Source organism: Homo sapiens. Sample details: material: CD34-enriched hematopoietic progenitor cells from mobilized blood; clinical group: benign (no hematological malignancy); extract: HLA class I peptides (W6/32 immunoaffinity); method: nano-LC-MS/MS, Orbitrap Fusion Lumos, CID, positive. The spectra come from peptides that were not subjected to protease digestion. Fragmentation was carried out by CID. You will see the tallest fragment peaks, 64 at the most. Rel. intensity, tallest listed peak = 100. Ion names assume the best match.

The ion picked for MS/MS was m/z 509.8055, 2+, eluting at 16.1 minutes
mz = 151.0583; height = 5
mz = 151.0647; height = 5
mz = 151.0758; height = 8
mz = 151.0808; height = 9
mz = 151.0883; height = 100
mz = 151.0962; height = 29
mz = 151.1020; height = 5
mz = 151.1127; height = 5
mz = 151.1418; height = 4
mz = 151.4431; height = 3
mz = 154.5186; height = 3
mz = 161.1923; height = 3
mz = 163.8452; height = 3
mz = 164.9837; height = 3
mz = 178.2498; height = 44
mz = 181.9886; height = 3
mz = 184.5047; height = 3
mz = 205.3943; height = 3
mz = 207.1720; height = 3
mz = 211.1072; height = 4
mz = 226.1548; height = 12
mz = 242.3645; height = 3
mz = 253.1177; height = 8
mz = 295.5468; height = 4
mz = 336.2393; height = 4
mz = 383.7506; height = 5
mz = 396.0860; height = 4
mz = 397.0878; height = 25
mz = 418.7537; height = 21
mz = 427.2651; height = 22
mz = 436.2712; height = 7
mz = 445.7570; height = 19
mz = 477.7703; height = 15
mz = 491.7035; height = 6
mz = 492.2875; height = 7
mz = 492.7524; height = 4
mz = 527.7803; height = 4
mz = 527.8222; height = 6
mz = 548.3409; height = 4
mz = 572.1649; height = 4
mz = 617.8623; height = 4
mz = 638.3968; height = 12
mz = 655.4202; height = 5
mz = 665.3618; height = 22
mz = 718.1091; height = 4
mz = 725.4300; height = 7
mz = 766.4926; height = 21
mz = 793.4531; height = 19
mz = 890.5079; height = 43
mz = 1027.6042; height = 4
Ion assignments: 253.12 -> y2+ +SF; 665.36 -> y7+; 793.45 -> y8+ +K; 890.51 -> y9+ +P; 445.76 -> y9++; 226.15 -> b2+ +KP; 766.49 -> b8+; 383.75 -> b8++; 427.27 -> b9++ +S; 336.24 -> b3-H2O+; 418.75 -> b9-NH3++
Ranked matches: {"KPKKGGGISF": "confident"}
Mods: none
Calculated monoisotopic mass: 1017.5971 Da
Share of listed intensity explained: 34%
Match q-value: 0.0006
From protein: Developmentally-regulated GTP-binding protein 2 (DRG2, P55039)
Protein positions: 180-189
Organism: Homo sapiens
Neutral mass: 1017.596 Da